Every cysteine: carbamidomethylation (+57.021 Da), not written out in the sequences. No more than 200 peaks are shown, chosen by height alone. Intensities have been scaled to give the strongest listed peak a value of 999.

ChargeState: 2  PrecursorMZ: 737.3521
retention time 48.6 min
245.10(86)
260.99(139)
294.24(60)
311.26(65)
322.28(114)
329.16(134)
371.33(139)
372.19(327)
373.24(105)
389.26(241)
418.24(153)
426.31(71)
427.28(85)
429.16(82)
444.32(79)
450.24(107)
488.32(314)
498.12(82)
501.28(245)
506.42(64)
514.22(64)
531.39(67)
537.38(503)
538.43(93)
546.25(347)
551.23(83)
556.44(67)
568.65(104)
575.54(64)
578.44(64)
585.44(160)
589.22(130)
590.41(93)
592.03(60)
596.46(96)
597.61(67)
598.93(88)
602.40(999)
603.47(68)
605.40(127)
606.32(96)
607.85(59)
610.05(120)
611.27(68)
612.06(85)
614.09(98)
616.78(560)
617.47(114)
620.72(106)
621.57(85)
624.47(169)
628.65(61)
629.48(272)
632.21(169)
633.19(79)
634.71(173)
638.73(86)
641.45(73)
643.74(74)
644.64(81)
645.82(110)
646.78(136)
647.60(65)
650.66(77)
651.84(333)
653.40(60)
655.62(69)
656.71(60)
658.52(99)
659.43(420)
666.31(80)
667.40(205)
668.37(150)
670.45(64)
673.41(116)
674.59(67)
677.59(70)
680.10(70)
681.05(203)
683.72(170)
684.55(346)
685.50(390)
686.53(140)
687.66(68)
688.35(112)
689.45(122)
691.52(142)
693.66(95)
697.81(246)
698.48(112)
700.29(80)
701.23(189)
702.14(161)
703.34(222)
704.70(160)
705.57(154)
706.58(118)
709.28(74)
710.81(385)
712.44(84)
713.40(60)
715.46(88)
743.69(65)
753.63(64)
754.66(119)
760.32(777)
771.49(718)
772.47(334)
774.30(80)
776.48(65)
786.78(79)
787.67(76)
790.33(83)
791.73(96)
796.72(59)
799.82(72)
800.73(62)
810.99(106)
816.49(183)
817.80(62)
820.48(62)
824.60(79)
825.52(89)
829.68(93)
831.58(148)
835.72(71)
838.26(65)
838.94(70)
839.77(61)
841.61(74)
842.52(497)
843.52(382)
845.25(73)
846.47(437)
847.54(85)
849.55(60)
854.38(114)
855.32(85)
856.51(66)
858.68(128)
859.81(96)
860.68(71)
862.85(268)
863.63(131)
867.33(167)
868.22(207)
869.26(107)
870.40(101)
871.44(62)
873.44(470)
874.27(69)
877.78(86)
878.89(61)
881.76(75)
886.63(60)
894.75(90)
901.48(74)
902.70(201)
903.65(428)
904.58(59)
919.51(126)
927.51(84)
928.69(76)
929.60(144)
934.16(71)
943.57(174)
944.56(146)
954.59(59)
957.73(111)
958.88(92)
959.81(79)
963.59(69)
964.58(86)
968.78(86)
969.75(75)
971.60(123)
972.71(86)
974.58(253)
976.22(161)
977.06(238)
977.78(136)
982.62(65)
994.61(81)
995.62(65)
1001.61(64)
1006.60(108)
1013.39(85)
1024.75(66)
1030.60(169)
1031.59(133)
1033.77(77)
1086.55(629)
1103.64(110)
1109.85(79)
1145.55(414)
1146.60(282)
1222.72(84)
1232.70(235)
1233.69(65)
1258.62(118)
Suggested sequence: NTIDSTASFSQFR
Match probability: 99%
Mods: none
Precursor error: +0.1 ppm
Matched intensity: 18%
Source protein: CDK5 and ABL1 enzyme substrate 1 (Cables1, Q9ESJ1)
Protein's organism: Mus musculus
Ions assigned: 311.26: b3-H2O; 322.28: y2; 426.31: b4-H2O; 427.28: b4-NH3; 444.32: b4; 450.24: y3; 514.22: b5-NH3; 531.39: b5; 537.38: y4; 538.43: y4+i; 667.40: y5-NH3; 684.55: y5; 703.34: b7; 771.49: y6; 772.47: y6+i; 825.52: y7-NH3; 842.52: y7; 919.51: b9-H2O; 943.57: y8; 1030.60: y9; 1031.59: y9+i; 1145.55: y10; 1146.60: y10+i; 1258.62: y11

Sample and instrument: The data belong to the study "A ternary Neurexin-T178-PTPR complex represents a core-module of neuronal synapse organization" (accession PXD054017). Species listed for the study: Mus musculus and Rattus norvegicus. Enzymatic digestion was performed using trypsin. Spectra were acquired by CID fragmentation. Expect fragment mass errors of up to 0.5 m/z.